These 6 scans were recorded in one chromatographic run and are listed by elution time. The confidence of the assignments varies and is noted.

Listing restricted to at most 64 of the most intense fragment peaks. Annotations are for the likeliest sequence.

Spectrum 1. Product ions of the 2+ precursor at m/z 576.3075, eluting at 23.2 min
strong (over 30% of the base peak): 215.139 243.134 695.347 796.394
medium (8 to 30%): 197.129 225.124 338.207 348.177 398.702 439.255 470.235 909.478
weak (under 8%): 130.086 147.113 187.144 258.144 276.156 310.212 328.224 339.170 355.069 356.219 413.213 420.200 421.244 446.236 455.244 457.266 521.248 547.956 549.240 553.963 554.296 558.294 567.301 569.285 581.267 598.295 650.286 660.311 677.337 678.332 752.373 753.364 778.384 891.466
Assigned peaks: [(130.09, "y1-NH3"), (147.11, "y1"), (215.14, "a2"), (225.12, "b2-H2O"), (243.13, "b2"), (258.14, "y2-H2O"), (276.16, "y2"), (328.22, "a3"), (338.21, "b3-H2O"), (339.17, "y6-H2O^2+"), (348.18, "y6^2+"), (356.22, "b3"), (398.70, "y7^2+"), (413.21, "y3"), (420.20, "internal PQGH"), (439.26, "b4-H2O"), (446.24, "y8-H2O^2+"), (455.24, "y8^2+"), (457.27, "b4"), (470.24, "y4"), (549.24, "internal PQGHE"), (567.30, "p-H2O^2+"), (581.27, "y5-NH3"), (598.30, "y5"), (677.34, "y6-H2O"), (695.35, "y6"), (778.38, "y7-H2O"), (796.39, "y7"), (891.47, "y8-H2O"), (909.48, "y8")]
Call: ELITPQGHEK
Match confidence: very high, 99%

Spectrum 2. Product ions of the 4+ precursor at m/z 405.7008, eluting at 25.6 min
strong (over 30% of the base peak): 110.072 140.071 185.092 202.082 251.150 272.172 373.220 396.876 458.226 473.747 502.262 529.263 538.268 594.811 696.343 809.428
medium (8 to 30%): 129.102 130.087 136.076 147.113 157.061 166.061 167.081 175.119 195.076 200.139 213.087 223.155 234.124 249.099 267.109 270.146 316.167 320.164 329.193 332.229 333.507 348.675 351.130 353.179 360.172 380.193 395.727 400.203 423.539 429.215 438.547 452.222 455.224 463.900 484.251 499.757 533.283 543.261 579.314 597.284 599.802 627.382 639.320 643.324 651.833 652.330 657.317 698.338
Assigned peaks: [(110.07, "imm(H)"), (175.12, "y1"), (202.08, "internal SN"), (213.09, "b2-H2O"), (223.16, "internal HL-CO"), (249.10, "internal EH-H2O"), (251.15, "internal HL"), (267.11, "internal EH"), (272.17, "y2"), (316.17, "y8^3+"), (320.16, "y5^2+"), (348.68, "y6^2+"), (373.22, "y3"), (380.19, "internal LEH"), (396.88, "y10^3+"), (463.90, "y12^3+"), (473.75, "y8^2+"), (484.25, "y4-H2O"), (502.26, "y4"), (529.26, "y9-H2O^2+"), (538.27, "y9^2+"), (594.81, "y10^2+"), (639.32, "y5"), (643.32, "y11-NH3^2+"), (651.83, "y11^2+"), (652.33, "y11^2+ isotope"), (696.34, "y6"), (809.43, "y7")]
Call: ETSNLEHLGHETPR
Match confidence: very high, 99%

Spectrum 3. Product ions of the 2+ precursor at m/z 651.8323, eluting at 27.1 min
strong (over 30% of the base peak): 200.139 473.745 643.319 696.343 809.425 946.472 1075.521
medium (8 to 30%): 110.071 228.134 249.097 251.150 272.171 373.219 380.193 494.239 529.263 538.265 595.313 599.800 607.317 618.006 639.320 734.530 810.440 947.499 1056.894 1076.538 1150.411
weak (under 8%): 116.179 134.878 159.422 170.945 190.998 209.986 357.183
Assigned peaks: [(110.07, "imm(H)"), (200.14, "a2"), (228.13, "b2"), (251.15, "internal HL"), (272.17, "y2"), (357.18, "b3"), (373.22, "y3"), (380.19, "internal LEH"), (473.75, "y8^2+"), (494.24, "b4"), (529.26, "y9-H2O^2+"), (538.27, "y9^2+"), (607.32, "b5"), (639.32, "y5"), (643.32, "p-NH3^2+"), (696.34, "y6"), (809.43, "y7"), (946.47, "y8"), (1075.52, "y9")]
Call: NLEHLGHETPR
Match confidence: very high, 99%

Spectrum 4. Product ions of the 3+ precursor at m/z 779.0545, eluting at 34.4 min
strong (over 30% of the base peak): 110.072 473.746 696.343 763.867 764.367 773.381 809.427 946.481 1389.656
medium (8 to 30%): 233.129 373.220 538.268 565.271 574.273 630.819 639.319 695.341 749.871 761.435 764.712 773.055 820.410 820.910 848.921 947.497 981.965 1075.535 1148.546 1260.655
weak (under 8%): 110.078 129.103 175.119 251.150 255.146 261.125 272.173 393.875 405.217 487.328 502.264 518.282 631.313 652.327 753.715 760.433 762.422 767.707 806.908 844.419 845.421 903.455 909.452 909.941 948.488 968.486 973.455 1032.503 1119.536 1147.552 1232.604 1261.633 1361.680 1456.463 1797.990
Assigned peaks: [(110.07, "imm(H)"), (175.12, "y1"), (233.13, "a2"), (251.15, "internal HL"), (255.15, "y2-NH3"), (261.13, "b2"), (272.17, "y2"), (373.22, "y3"), (405.22, "y7^2+"), (473.75, "y8^2+"), (502.26, "y4"), (518.28, "b4"), (538.27, "y9^2+"), (565.27, "b10-H2O^2+"), (574.27, "b10^2+"), (630.82, "b11^2+"), (639.32, "y5"), (695.34, "b12^2+"), (696.34, "y6"), (763.87, "b13^2+"), (764.37, "b13^2+ isotope"), (773.06, "p-H2O^3+"), (773.38, "p-NH3^3+"), (809.43, "y7"), (820.41, "b14^2+"), (820.91, "b14^2+ isotope"), (845.42, "b7"), (848.92, "b15^2+"), (909.45, "y16^2+"), (946.48, "b8"), (973.46, "b17-NH3^2+"), (981.97, "b17^2+"), (1032.50, "b18^2+"), (1075.54, "y9"), (1119.54, "y19^2+"), (1147.55, "b10"), (1361.68, "a12"), (1389.66, "b12")]
Call: PYTRPTETSNLEHLGHETPR
Match confidence: very high, 99%

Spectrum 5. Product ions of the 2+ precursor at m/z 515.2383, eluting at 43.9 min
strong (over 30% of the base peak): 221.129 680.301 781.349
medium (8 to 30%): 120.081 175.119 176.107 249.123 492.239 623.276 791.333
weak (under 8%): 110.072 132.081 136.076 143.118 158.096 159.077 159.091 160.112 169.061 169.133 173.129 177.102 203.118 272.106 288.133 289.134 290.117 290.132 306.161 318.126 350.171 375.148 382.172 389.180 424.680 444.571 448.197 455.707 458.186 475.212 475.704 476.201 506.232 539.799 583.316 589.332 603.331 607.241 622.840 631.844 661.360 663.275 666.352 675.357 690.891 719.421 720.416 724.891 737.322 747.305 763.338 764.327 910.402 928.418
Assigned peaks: [(120.08, "imm(F)"), (159.08, "internal TG"), (159.09, "imm(W)"), (175.12, "y1"), (221.13, "a2"), (249.12, "b2"), (272.11, "internal TGM-H2O"), (289.13, "y2-NH3"), (290.12, "internal TGM"), (290.13, "internal MW-CO"), (306.16, "y2"), (318.13, "internal MW"), (350.17, "b3"), (375.15, "internal GMW"), (382.17, "y6-H2O^2+"), (389.18, "b4-H2O"), (455.71, "y7-H2O^2+"), (475.21, "y3-NH3"), (492.24, "y3"), (506.23, "p-H2O^2+"), (623.28, "y4"), (663.28, "y5-NH3"), (680.30, "y5"), (763.34, "y6-H2O"), (764.33, "y6-NH3"), (781.35, "y6"), (910.40, "y7-H2O"), (928.42, "y7")]
Call: TFTGMWMR
Match confidence: very high, 99%

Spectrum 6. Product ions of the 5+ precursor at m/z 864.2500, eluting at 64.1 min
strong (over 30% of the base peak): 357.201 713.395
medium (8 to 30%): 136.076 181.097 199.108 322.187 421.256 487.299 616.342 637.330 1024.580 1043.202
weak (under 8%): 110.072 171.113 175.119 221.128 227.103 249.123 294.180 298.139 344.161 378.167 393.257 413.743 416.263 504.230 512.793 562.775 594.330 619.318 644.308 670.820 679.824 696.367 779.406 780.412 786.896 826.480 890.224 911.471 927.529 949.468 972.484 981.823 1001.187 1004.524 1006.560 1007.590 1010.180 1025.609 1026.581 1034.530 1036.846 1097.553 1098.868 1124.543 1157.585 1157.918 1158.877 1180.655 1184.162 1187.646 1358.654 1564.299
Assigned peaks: [(110.07, "imm(H)"), (136.08, "imm(Y)"), (171.11, "internal TP-CO"), (175.12, "y1"), (181.10, "internal TP-H2O"), (199.11, "internal TP"), (221.13, "internal TF-CO"), (227.10, "internal EP"), (249.12, "internal TF"), (298.14, "internal PEA"), (322.19, "internal HAL"), (357.20, "y6^2+"), (378.17, "internal TFE"), (413.74, "y7^2+"), (416.26, "y3"), (487.30, "y4"), (512.79, "y9^2+"), (594.33, "y10^2+"), (616.34, "y5"), (696.37, "y6-NH3"), (713.40, "y6"), (826.48, "y7"), (927.53, "y8"), (1006.56, "y9-H2O"), (1024.58, "y9"), (1187.65, "y10")]
Call: AHVSEPSTC(cam)VYALTFETPLVC(cam)HPHALLVYPTLPEALQR
Match confidence: low, 60%
Lower-ranked matches: none of these, low, 40%

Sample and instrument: The origin of the sample is Homo sapiens. Fragment ions were generated by HCD.